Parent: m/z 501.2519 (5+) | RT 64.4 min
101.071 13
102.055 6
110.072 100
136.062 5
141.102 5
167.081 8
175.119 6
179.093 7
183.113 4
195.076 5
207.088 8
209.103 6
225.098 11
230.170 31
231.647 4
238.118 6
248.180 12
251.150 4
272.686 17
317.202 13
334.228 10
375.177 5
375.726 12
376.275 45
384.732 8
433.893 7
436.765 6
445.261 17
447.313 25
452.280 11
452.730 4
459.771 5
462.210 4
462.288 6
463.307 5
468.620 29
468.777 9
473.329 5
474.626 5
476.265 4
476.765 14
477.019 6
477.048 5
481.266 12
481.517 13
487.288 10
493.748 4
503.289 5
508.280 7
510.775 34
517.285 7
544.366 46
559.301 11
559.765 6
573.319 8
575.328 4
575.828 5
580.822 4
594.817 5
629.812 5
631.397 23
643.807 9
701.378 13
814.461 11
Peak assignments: y1 +K(tmt) = 376.275, y2 +A = 447.313, y3 +P = 544.366, y3^2 = 272.686, y4 +S = 631.397, y5^2 +H = 384.732, y7^2 +PA = 468.777, b1 +(tmt)-S = 317.202, b2 +Q = 445.261, b3 +Q = 573.319, b4 +Q = 701.378, b5 +L = 814.461, b6^2 +H = 476.265, b7^2 +S(ph) = 559.765, b9^2 +PA = 643.807, y5-H2O^2 = 375.726, y7-H2O^2 = 459.771, y8-H3PO4^2 = 503.289, b7-H3PO4^2 = 510.775, b8-H3PO4^2 = 559.301, b9-H3PO4^2 = 594.817, internal HS-H2O = 207.088, internal AH = 209.103, internal HS = 225.098, internal LH = 251.150, imm(Q) = 101.071, imm(H) = 110.072, whole tag = 230.170
Best candidate: (tmt)-SQQQLHS(ph)PALS(ph)PAHSPAK(tmt) (99%)
Modified residues: a TMT 6/10/11-plex tag on the N-terminus, phosphorylation on S7, phosphorylation on S11 and a TMT 6/10/11-plex tag on K18; Elemental formula: C97[13C]8H172N28[15N]2O36P2; Calculated mass: 2501.2235 Da; Explained intensity: 65%; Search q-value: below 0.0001; Source protein: Protein bassoon (Bsn, O88737); Order not fixed by the main ion series: P8-A9, L10-S11, P12-A13

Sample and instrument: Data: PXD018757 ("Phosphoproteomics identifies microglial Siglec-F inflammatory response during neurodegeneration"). Derived from Mus musculus. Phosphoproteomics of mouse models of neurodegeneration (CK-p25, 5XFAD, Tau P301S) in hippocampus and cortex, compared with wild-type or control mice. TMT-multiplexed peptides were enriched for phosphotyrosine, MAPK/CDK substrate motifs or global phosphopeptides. The sample: method: TMT labelled, phosphopeptide enrichment, LC-MS/MS. Peptides were produced with trypsin as the protease. Ion dissociation was performed by HCD.